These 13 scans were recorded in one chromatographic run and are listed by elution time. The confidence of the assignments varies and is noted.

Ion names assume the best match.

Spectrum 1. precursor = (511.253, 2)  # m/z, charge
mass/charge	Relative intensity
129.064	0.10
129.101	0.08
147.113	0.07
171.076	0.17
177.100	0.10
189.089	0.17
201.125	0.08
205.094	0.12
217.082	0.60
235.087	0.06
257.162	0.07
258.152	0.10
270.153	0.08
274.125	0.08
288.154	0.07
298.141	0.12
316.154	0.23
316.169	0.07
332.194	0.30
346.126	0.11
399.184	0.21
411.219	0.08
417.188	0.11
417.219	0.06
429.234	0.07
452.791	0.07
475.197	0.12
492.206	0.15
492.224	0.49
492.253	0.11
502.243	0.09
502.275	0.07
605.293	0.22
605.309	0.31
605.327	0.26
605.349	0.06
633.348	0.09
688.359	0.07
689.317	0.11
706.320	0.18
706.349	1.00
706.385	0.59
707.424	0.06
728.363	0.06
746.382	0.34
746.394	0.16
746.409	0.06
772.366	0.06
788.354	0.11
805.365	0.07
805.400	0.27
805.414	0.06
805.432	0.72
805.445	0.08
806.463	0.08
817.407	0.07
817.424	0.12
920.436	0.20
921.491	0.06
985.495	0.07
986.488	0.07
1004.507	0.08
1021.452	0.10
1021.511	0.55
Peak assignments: 147.113 = y1 | 332.194 = y3 | 492.224 = y4 | 605.309 = y5 | 805.432 = y7 | 217.082 = b2 | 129.101 = y1-H2O | 475.197 = y4-NH3 | 399.184 = b4-H2O | 189.089 = a2 | 502.243 = prec-H2O 2+ | 288.154 = internal-SSI
Potential peptides:
1. ESSILC(+57.02)QGK - leaning, 75%

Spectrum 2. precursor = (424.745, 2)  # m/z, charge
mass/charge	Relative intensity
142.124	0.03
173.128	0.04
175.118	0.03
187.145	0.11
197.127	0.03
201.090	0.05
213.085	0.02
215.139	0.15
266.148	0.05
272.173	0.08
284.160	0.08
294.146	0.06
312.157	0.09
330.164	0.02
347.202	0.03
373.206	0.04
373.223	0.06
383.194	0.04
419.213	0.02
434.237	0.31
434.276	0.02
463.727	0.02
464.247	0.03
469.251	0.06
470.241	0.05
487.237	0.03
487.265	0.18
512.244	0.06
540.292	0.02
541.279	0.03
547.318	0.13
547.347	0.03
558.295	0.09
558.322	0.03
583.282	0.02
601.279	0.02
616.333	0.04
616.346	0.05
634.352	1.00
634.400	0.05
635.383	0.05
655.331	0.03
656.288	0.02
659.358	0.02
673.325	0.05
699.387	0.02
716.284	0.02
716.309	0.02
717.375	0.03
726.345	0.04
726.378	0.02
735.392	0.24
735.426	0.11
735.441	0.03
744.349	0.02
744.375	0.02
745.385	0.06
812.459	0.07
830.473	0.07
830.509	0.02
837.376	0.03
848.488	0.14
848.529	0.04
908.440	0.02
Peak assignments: 175.118 = y1 | 347.202 = y3 | 434.237 = y4 | 547.318 = y5 | 634.352 = y6 | 735.392 = y7 | 215.139 = b2 | 616.346 = y6-H2O | 717.375 = y7-H2O | 197.127 = b2-H2O | 284.160 = b3-H2O | 187.145 = a2 | 373.206 = internal-LSAT
Potential peptides:
1. LTSLSATR - fairly confident, 95%

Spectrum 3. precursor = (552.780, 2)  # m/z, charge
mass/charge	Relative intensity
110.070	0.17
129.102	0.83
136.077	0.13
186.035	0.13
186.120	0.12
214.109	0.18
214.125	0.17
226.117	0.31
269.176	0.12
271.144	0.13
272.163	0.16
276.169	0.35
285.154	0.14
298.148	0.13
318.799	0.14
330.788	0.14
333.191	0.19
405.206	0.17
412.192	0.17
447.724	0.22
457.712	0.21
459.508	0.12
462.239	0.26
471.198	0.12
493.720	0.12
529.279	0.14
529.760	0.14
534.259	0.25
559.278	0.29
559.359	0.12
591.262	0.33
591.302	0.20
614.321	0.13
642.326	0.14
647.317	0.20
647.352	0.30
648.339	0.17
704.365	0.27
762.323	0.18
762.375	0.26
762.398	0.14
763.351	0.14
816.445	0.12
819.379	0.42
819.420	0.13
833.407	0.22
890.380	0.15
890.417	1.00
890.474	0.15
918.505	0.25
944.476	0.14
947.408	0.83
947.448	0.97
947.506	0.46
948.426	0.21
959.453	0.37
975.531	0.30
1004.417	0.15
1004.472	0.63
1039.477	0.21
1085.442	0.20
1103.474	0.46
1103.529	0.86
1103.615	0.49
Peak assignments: 276.169 = y2 | 462.239 = y4 | 704.365 = y6 | 833.407 = y7 | 272.163 = b3
Potential peptides:
1. VATEEIGETR - leaning, 70%

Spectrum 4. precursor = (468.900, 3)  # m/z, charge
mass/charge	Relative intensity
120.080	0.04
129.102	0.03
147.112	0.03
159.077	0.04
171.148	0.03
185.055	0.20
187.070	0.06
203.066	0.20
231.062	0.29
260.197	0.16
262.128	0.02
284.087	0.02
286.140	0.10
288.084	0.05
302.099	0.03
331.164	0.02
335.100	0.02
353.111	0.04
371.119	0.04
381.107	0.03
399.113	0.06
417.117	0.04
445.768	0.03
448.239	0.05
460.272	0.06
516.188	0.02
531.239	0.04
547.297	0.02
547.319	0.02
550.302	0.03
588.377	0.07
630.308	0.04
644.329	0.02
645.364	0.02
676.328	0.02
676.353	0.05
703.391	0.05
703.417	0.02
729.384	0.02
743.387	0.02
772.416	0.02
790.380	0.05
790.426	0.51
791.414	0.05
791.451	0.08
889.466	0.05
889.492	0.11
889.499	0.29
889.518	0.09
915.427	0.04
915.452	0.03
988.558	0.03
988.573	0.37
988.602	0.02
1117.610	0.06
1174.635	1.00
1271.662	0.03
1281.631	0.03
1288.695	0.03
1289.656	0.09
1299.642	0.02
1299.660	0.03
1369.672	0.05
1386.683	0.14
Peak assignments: no ion series assigned
Potential peptides: unidentified

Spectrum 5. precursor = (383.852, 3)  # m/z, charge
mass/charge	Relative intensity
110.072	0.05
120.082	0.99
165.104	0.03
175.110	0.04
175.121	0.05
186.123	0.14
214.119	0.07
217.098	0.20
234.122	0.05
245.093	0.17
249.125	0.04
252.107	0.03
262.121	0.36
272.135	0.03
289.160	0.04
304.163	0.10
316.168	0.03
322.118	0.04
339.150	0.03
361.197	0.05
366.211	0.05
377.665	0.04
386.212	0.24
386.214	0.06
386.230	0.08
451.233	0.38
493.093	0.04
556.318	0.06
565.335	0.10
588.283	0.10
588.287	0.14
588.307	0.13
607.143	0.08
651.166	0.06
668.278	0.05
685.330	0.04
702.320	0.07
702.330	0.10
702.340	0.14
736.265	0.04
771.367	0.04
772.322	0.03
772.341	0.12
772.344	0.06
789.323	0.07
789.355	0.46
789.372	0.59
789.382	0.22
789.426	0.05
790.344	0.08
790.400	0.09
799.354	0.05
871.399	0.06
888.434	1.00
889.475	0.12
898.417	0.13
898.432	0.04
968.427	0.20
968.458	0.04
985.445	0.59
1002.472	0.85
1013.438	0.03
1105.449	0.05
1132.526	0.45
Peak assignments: 175.121 = y1 | 304.163 = y2 | 451.233 = y3 | 588.287 = y4 | 702.330 = y5 | 789.372 = y6 | 888.434 = y7 | 1002.472 = y8 | 262.121 = b2 | 771.367 = y6-H2O | 772.341 = y6-NH3 | 871.399 = y7-NH3 | 985.445 = y8-NH3 | 245.093 = b2-NH3 | 234.122 = a2 | 186.123 = internal-NV-CO | 214.119 = internal-NV | 110.072 = immonium H | 120.082 = immonium F
Potential peptides:
1. FNVSNHFER - confident, 99%

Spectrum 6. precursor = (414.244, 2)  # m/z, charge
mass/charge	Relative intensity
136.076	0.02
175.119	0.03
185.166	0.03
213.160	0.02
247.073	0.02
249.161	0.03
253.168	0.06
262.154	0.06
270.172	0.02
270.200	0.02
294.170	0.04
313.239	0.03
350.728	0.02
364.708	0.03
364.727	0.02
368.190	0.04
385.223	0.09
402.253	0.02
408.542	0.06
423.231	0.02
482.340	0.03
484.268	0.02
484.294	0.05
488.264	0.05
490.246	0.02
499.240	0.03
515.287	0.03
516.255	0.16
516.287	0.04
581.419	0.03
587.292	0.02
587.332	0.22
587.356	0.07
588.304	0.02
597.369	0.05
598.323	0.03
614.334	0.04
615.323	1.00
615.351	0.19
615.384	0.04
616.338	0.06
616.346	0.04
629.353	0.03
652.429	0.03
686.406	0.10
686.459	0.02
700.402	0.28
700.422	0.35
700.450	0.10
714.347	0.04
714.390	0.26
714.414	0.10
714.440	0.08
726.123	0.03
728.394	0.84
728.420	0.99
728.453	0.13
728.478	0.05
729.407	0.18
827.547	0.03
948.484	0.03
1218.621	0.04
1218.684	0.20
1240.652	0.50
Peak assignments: no ion series assigned
Potential peptides: unknown

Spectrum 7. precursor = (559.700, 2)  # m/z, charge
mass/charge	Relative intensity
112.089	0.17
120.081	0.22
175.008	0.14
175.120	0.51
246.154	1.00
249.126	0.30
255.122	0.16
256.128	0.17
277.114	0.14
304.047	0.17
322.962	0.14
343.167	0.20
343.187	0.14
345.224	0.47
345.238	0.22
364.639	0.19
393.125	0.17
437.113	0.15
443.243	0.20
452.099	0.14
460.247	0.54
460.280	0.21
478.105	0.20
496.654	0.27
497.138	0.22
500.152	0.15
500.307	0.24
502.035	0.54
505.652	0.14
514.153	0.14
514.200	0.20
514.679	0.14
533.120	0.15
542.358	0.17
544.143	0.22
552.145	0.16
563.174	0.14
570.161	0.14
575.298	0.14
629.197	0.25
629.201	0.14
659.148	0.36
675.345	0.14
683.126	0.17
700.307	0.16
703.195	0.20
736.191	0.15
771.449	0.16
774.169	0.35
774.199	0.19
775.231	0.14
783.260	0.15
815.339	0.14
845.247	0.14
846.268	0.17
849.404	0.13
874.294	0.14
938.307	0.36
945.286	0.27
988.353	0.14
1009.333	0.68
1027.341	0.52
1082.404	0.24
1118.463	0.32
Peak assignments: no ion series assigned
Potential peptides: no peptide assigned

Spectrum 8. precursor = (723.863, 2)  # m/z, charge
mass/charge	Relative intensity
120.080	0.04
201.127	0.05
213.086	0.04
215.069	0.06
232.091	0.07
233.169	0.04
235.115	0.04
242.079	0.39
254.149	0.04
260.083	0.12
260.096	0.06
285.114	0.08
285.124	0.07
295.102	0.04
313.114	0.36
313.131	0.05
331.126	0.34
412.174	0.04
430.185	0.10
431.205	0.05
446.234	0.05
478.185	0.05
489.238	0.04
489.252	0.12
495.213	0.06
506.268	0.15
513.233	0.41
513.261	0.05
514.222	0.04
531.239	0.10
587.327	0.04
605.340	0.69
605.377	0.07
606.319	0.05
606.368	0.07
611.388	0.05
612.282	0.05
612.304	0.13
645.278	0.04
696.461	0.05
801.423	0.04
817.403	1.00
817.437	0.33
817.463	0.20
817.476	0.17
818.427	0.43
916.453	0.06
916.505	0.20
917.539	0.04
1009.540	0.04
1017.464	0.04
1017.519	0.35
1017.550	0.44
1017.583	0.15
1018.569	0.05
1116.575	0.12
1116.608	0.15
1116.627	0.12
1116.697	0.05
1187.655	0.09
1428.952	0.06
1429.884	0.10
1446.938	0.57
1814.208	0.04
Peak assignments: no ion series assigned
Potential peptides: no confident match

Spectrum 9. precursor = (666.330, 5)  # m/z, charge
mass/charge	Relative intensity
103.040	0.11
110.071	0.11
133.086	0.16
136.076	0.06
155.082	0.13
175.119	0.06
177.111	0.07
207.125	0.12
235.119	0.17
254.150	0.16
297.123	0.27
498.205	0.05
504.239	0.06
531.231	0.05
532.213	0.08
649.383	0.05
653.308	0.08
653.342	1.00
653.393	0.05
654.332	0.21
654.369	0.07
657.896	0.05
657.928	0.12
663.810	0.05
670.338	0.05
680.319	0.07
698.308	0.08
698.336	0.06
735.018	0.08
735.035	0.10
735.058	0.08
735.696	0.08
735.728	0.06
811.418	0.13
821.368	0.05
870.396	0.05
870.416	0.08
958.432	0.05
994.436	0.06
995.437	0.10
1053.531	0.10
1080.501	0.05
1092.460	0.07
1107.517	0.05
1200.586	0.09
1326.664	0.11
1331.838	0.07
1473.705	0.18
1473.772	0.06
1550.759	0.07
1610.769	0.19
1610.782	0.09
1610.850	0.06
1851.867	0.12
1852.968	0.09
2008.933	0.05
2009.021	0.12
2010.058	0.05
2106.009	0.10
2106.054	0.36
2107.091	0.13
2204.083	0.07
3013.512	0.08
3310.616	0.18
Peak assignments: 175.119 = y1 | 653.342 = y5 | 1326.664 = y11 | 1473.705 = y12 | 1610.769 = y13 | 870.416 = y14 2+ | 2009.021 = y17 | 670.338 = y17 3+ | 2106.054 = y18 | 1053.531 = y18 2+ | 735.035 = y19 3+ | 3013.512 = y26 | 297.123 = b3-H2O | 531.231 = b5-H2O | 532.213 = b5-NH3 | 994.436 = b9-H2O | 995.437 = b9-NH3 | 498.205 = b9-NH3 2+ | 1107.517 = b10-H2O | 680.319 = b13-NH3 2+ | 155.082 = internal-PG | 207.125 = internal-PH-CO | 235.119 = internal-PH | 254.150 = internal-PGV | 110.071 = immonium H | 136.076 = immonium Y
Potential peptides:
1. QADPHGKYDLPPGVLEHFETATRDPSFFR - fairly confident, 90%

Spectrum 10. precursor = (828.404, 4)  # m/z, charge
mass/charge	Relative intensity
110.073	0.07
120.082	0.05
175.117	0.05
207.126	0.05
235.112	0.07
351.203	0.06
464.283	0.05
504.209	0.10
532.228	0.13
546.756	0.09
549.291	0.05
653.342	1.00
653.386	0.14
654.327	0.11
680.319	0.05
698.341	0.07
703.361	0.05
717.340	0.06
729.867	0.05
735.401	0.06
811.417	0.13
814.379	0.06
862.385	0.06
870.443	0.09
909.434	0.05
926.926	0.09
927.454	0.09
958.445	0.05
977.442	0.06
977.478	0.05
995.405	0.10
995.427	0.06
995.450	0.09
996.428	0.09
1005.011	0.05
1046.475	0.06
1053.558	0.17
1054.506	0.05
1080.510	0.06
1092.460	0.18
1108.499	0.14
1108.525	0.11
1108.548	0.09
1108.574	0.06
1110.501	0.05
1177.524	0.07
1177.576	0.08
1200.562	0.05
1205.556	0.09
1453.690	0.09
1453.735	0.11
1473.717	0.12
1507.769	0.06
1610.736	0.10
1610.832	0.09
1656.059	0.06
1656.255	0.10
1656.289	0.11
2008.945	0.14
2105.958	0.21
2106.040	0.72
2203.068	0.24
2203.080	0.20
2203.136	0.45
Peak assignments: 175.117 = y1 | 653.342 = y5 | 1473.717 = y12 | 1005.011 = y17 2+ | 2106.040 = y18 | 2203.080 = y19 | 717.340 = b7 | 995.427 = b9 | 1108.499 = b10 | 1205.556 = b11 | 680.319 = b13 2+ | 729.867 = b14 2+ | 862.385 = b8-H2O | 1080.510 = a10 | 351.203 = internal-PPGV | 110.073 = immonium H | 120.082 = immonium F
Potential peptides:
1. (-17.03)-QADPHGKYDLPPGVLEHFETATRDPSFFR - fairly confident, 90%

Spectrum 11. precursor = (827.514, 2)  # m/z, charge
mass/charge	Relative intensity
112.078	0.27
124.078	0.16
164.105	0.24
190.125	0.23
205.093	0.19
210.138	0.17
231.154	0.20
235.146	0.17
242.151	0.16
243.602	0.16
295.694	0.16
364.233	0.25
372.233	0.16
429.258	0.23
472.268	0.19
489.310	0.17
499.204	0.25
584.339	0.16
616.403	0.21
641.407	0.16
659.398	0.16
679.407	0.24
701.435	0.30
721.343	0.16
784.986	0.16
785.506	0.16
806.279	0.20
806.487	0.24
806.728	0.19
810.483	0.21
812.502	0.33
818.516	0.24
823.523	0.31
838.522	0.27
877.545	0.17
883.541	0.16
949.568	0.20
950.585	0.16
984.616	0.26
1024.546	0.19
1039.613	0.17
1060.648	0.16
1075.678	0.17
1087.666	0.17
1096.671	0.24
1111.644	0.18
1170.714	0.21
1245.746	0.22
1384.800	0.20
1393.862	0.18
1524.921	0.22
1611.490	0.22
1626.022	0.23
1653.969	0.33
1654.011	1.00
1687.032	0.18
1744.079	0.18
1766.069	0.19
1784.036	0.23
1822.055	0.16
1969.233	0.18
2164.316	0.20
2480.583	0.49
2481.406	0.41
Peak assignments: no ion series assigned
Potential peptides: none found

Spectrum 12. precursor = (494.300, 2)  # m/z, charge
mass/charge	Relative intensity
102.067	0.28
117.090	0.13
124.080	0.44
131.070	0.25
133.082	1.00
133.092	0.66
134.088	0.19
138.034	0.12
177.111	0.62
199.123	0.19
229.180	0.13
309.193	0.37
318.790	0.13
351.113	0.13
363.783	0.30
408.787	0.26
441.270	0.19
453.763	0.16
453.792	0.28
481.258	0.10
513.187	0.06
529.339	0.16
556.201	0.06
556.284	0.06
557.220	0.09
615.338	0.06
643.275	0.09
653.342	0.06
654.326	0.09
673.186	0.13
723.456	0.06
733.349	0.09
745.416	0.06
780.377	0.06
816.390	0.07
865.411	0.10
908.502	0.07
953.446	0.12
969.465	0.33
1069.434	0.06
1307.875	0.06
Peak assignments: no ion series assigned
Potential peptides: unidentified

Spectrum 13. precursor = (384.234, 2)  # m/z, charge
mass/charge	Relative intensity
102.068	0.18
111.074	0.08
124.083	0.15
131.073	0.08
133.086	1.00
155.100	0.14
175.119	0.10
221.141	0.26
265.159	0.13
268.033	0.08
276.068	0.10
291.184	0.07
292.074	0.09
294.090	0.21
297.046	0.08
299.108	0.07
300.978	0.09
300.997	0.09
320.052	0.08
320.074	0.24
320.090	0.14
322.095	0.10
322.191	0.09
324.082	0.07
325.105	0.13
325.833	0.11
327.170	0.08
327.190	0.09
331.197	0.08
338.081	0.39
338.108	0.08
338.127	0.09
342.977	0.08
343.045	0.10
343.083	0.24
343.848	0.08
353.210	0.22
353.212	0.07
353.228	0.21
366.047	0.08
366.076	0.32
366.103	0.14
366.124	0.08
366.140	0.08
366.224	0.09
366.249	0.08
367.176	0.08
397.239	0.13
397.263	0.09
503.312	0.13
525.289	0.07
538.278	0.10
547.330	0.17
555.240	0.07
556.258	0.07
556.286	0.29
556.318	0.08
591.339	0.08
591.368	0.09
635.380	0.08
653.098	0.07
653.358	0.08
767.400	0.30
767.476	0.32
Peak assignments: no ion series assigned
Potential peptides: none found

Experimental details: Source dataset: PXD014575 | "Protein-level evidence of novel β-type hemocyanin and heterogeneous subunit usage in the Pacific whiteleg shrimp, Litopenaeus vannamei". The sample originates from Penaeus vannamei. Sample conditions: material: hemolymph. Proteolysis was carried out with trypsin. Which instrument? TripleTOF 5600.